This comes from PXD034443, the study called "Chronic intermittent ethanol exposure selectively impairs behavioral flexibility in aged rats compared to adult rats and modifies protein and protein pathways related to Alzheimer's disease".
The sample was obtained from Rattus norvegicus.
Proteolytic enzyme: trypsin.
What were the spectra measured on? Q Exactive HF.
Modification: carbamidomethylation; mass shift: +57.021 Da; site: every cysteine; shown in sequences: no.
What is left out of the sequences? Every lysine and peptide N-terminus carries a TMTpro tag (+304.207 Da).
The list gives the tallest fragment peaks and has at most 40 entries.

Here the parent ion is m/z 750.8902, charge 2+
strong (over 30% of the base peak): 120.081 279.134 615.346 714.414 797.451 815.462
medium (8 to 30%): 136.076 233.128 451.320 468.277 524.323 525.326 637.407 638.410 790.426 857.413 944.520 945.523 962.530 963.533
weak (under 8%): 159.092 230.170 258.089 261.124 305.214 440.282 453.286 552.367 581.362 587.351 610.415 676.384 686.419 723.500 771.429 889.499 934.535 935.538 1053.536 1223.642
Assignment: YFVTFPYPY
Conf.: confident
Close rivals: none
Calculated mass: 1499.7661 Da
Error: -0.2 ppm
Matched intensity: 67%
Termini: one end was not made by the enzyme
Order taken from the database: P6-Y7, P8-Y9
Fragment ions:
y2	279.134
b1	468.277
b2	615.346
b3	714.414
b4	815.462
b5	962.530
y2-H2O	261.124
b4-H2O	797.451
b5-H2O	944.520
a1	440.282
a2	587.351
a3	686.419
a5	934.535
immonium F	120.081
immonium Y	136.076
intact tag	305.214